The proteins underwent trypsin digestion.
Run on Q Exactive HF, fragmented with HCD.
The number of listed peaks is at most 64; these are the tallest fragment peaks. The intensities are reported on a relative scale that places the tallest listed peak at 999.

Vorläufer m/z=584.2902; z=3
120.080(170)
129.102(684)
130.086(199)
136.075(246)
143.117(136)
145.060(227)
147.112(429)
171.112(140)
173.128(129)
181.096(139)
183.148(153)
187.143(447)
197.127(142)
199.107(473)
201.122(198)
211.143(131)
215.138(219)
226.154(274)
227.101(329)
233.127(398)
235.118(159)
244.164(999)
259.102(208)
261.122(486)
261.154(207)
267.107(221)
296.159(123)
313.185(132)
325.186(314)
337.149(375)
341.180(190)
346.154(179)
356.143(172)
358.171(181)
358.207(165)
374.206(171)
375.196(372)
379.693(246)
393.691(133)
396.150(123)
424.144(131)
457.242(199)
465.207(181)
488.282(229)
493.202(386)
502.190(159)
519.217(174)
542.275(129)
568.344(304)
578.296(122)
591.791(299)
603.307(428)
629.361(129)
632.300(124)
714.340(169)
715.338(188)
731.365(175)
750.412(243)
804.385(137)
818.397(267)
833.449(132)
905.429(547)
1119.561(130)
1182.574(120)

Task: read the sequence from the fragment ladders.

Taking the precursor at m/z 584.2902 with its charge of 3+, we get a neutral mass of 1749.849 Da.

y series read C-terminus first; origin at water plus a proton (19.018):
y1 147.112: +128.094 = K
y2 261.154: +114.042 = N
y3 375.196: +114.042 = N
y4 488.282: +113.086 = L/I
y5 603.307: +115.025 = D
y6 731.365: +128.058 = Q
y7 818.397: +87.032 = S
y8 905.429: +87.032 = S
y10 1119.561: +214.132 = a gap that fits L/I + T (order open)
From the last y ion up to MH+: 631.30 = an unassigned stretch

b series from the N-terminal end, starting value H+ (1.007):
b2 145.060: +144.053 = a gap that fits G + S (order open)
b3 259.102: +114.042 = N
b5 519.217: +260.115 = a gap that fits L/I + M(+15.99), or P + Y (order open)
b6 632.300: +113.083 = L/I

Result: (144.053 Da)N(260.115 Da)L(214.132 Da)SSQDLNNK, incomplete where a mass is shown. L stands for leucine or isoleucine, which have the same mass.

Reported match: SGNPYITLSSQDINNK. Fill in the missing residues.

SG weighs 144.053, for the gap of 144.053.
PY weighs 260.116, for the gap of 260.115.
TL weighs 214.132, for the gap of 214.132.
Calculated mass 1749.853 Da; observed 1749.849 Da.

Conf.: very strong, 99%
Peak assignments: 129.102 y1-H2O+ | 905.429 y8+ | 147.112 y1+ | 603.307 y5+ | 375.196 y3+ | 818.397 y7+ | 136.075 imm(Y) | 488.282 y4+ | 145.060 b2+ | 259.102 b3+ | 261.154 y2+ | 130.086 y1-NH3+ | 715.338 b7-H2O+ | 358.171 y3-NH3+ | 731.365 y6+ | 519.217 b5+ | 374.206 int(PYI) | 714.340 y6-NH3+ | 502.190 b5-NH3+ | 1119.561 y10+ | 632.300 b6+